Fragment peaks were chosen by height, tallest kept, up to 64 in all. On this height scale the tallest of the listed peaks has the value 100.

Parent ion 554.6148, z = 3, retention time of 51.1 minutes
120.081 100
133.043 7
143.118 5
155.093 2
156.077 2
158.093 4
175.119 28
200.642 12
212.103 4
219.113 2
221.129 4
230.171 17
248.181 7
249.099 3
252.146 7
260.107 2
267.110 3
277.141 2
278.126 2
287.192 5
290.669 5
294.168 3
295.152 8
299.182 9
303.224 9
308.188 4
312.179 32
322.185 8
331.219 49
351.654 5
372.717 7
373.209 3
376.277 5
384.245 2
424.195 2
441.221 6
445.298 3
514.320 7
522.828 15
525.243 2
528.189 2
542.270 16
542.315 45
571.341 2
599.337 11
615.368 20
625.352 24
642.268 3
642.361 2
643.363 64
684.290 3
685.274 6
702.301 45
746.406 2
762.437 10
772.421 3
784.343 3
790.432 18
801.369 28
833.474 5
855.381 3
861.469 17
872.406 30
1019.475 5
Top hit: (+229.16)-TPNTFAVC(+57.02)TEHR, very high
Modified residues: a TMT 6/10/11-plex tag on the N-terminus and carbamidomethylation on C8
Chemical formula: C68[13C]4H113N20[15N]O22S
Calculated mass: 1660.8194 Da
Mass error: +1.9 ppm
Bond coverage: 10 of 11
From protein: Kinesin-like protein KIF1A (Kif1a, P33173)
Position in protein: 1643-1654
Protein's organism: Mus musculus
Peak identities:
immonium F 120.081
immonium C(cam) 133.043
y1-NH3 158.093
y1 175.119
int PN 212.103
int FA 219.113
cleaved tag 230.171
int EH-H2O 249.099
int VC(+57.02) 260.107
int EH 267.110
y2-H2O 294.168
y2-NH3 295.152
a1 303.224
y2 312.179
b1 331.219
y5^2 351.654
y3-NH3 424.195
y3 441.221
a3 514.320
y4-NH3 525.243
int C(+57.02)TEH 528.189
y4 542.270
b3 542.315
a4 615.368
b4-H2O 625.352
b4 643.363
y5-H2O 684.290
y5-NH3 685.274
y5 702.301
a5 762.437
b5-H2O 772.421
y6-NH3 784.343
b5 790.432
y6 801.369
a6 833.474
y7-NH3 855.381
b6 861.469
y7 872.406
y8 1019.475

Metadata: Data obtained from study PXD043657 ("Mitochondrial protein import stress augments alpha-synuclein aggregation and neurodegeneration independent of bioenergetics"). Sample source (organism): Mus musculus. Sample conditions: material: spinal cord, Triton X-100 insoluble fraction; extract: 0.5% Triton X-100 insoluble fraction. Enzyme used for proteolysis: trypsin. Note that the instrument was Orbitrap Fusion Lumos.